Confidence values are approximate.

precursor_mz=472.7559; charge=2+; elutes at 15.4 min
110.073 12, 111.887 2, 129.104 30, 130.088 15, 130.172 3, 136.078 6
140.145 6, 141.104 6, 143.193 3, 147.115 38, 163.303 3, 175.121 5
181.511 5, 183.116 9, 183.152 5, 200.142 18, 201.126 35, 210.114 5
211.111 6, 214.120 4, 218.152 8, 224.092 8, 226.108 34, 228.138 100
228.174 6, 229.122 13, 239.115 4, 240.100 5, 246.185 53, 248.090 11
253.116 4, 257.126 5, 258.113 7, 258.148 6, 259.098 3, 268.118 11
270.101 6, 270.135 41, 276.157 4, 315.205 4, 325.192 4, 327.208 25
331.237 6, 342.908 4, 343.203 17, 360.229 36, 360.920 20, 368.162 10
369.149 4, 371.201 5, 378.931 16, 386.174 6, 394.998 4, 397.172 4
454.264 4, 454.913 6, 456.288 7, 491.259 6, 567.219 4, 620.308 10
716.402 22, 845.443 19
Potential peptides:
* VEEQQLAK 90%
Source protein: SD26038p (Sat, Q8MRT7)
Protein positions: 157-164
Species: Drosophila melanogaster
Observed mass: 943.497 Da
Order taken from the database: E3-Q5
Identified fragments:
- 129.104: y(1)-H2O
- 130.088: y(1)-NH3
- 147.115: y(1)
- 200.142: y(2)-H2O
- 201.126: a(2)
- 211.111: b(2)-H2O
- 218.152: y(2)
- 229.122: b(2)
- 331.237: y(3)
- 368.162: int(EQQ-H2O)
- 386.174: int(EQQ)
- 716.402: y(6)
- 845.443: y(7)

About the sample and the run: The sample was sourced from Drosophila melanogaster. Conditions of this sample: strain: Schneider 2 (S2) cells; material: cultured cells; medium: Sf-900II serum-free medium. Enzymatic digestion was performed using trypsin.